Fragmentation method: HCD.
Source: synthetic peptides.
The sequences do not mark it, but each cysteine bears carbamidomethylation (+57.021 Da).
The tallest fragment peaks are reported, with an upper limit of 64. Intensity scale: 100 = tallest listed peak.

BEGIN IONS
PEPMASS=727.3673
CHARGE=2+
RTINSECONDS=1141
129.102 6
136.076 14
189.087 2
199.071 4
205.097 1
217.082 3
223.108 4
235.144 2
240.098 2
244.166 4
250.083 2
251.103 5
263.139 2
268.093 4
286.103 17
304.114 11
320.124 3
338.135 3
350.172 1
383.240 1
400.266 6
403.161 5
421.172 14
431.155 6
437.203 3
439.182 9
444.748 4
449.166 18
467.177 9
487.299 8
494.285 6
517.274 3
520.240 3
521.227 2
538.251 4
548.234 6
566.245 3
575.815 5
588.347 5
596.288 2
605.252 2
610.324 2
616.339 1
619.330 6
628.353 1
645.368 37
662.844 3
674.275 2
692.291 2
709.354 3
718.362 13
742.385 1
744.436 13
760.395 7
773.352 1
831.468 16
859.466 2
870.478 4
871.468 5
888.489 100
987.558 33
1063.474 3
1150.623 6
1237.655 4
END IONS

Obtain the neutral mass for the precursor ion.
Take the m/z, subtract 1.00728, multiply what remains by 2, and you get 1452.720 Da.

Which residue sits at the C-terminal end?
Lysine, written K.

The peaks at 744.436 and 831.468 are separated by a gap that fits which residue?
Taking the difference yields 87.032, in agreement with serine (S), residue mass 87.032.

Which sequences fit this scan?
ESSYVGSVGTSPRK
How sure: 99%

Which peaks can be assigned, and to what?
y1-H2O 129.102
imm(Y) 136.076
a2 189.087
b2-H2O 199.071
b2 217.082
int(SY-CO) 223.108
int(YV-CO) 235.144
int(SY) 251.103
int(YV) 263.139
b3-H2O 286.103
b3 304.114
int(SSY-H2O) 320.124
int(SSY) 338.135
int(SYV) 350.172
y3-NH3 383.240
y3 400.266
int(SSYV) 437.203
a4 439.182
y9(2+) 444.748
b4-H2O 449.166
b4 467.177
y4 487.299
y10(2+) 494.285
a5 538.251
b5-H2O 548.234
b5 566.245
y11(2+) 575.815
y5 588.347
b6-H2O 605.252
y12-H2O(2+) 610.324
y12(2+) 619.330
y6 645.368
y13(2+) 662.844
b7-H2O 692.291
precursor-H2O(2+) 718.362
y7 744.436
y8 831.468
y9-H2O 870.478
y9-NH3 871.468
y9 888.489
y10 987.558
y11 1150.623
y12 1237.655